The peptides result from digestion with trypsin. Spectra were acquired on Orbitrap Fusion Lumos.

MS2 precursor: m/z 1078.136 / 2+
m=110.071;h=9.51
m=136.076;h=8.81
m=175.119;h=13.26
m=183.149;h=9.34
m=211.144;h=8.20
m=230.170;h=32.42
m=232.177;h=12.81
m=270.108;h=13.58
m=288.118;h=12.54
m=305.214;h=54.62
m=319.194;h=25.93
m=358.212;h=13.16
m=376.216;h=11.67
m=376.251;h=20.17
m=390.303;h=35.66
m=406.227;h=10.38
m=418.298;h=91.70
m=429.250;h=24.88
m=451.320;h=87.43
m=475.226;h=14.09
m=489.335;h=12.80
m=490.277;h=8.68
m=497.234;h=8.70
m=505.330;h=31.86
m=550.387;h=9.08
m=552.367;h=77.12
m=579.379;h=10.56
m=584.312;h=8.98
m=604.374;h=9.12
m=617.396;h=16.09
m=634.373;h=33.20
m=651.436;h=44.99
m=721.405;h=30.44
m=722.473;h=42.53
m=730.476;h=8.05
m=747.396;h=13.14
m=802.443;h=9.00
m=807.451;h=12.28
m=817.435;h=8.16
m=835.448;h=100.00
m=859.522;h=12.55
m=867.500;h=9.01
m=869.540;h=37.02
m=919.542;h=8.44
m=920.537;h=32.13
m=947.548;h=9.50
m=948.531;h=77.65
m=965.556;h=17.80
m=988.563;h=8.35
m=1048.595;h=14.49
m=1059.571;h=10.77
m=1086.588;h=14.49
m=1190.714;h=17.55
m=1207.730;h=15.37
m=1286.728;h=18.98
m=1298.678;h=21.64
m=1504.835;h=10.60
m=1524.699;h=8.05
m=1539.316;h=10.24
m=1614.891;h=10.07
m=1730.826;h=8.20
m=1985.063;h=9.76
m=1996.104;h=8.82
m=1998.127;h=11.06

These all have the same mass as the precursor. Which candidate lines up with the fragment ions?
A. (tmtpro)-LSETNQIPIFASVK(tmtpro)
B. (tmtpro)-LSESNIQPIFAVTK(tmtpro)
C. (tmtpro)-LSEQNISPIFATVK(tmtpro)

(B)

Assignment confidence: secure
Peak labels: [(451.320, "y1"), (552.367, "y2"), (651.436, "y3"), (722.473, "y4"), (869.540, "y5"), (1207.730, "y8"), (604.374, "y8++"), (418.298, "b1"), (505.330, "b2"), (634.373, "b3"), (721.405, "b4"), (835.448, "b5"), (948.531, "b6"), (1286.728, "b9"), (1504.835, "b11"), (1190.714, "y8-NH3"), (817.435, "b5-H2O"), (1059.571, "b7-NH3"), (390.303, "a1"), (807.451, "a5"), (920.537, "a6"), (183.149, "PI-CO internal"), (211.144, "PI internal"), (358.212, "PIF internal"), (429.250, "PIFA internal"), (305.214, "intact tag")]